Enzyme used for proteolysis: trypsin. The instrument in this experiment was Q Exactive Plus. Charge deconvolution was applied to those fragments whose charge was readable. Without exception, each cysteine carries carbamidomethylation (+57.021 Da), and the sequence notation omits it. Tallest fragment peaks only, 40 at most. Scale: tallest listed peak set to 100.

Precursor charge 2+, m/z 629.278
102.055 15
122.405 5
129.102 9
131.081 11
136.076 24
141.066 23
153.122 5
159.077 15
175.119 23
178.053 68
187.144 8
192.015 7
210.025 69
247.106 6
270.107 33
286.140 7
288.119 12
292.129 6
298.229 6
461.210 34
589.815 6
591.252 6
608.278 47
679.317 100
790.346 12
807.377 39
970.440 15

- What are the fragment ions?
  y1+ +R 175.119
y4+ +GND 461.210
y5+ +F 608.278
y6+ +A 679.317
y7+ +Q 807.377
y8+ +Y 970.440
b2+ +GT 159.077
b3+ +E 288.119
y5-NH3+ 591.252
y7-NH3+ 790.346
b2-H2O+ 141.066
b3-H2O+ 270.107
a2+ 131.081
internal YQ 292.129
E immonium 102.055
Y immonium 136.076

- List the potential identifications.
  - GTEYQAFGNDR (high, 99%)

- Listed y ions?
  y1, y4, y5, y6, y7 and y8.

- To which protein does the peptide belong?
  Candidate alpha-glucosidase Glycoside hydrolase family 97 (Fjoh_4429, A5FBI0), residues 507 to 517.

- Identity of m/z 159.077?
  The ion b2+ accounts for m/z 159.077: the first 2 residues (GT), charge 1+.

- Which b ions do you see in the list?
  b2 and b3.